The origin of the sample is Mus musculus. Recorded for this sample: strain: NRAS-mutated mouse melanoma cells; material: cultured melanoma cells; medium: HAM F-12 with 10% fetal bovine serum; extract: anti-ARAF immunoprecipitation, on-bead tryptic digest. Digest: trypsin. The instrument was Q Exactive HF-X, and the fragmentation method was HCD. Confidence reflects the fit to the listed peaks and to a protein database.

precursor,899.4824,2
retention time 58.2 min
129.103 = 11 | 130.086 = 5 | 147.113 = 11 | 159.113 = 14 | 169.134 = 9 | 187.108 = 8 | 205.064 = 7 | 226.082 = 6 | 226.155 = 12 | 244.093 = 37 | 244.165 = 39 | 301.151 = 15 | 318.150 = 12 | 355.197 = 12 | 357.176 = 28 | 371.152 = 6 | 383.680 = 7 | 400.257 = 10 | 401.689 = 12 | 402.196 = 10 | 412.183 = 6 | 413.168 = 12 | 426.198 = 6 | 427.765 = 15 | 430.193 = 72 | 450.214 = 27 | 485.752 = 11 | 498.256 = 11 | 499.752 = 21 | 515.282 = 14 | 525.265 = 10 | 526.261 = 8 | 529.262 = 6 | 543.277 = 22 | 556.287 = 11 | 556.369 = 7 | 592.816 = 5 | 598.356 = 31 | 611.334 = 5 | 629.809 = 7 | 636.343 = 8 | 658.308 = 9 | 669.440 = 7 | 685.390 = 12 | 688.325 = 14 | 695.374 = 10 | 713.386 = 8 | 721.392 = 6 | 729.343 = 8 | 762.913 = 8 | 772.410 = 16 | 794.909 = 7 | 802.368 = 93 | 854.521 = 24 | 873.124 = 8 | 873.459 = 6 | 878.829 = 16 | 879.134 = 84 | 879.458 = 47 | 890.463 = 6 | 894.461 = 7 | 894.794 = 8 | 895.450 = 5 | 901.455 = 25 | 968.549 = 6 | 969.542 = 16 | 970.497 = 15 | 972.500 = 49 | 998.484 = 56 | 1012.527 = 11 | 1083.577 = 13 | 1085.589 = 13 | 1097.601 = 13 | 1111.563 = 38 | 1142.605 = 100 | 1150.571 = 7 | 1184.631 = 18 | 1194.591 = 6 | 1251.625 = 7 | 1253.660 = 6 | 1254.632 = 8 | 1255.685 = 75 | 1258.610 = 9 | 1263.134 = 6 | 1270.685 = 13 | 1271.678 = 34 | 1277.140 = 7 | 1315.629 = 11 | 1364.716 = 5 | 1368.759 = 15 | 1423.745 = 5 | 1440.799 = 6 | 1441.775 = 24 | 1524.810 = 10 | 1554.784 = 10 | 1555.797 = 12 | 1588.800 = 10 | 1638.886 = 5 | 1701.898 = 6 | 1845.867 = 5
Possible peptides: {"SVNEILGLAESSPKEPK": "confident, 99%"}
Modified residues: none; Formula: C78H132N20O28; Precursor error: -1.0 ppm; Measured neutral mass: 1796.950 Da
Peaks accounted for:
y1-H2O	129.103
y1-NH3	130.086
y1	147.113
a2	159.113
b2	187.108
y2-H2O	226.155
y2	244.165
b3	301.151
y3-H2O	355.197
NEI internal	357.176
a4	402.196
b4-H2O	412.183
b4-NH3	413.168
b4	430.193
a5	515.282
b5-H2O	525.265
b5-NH3	526.261
b5	543.277
y5	598.356
y6	685.390
b7-H2O	695.374
b7	713.386
y7	772.410
precursor-H2O++	890.463
y8	901.455
y9	972.500
y10	1085.589
y11	1142.605
y12	1255.685
y13	1368.759
b15	1554.784
b15 M+1	1555.797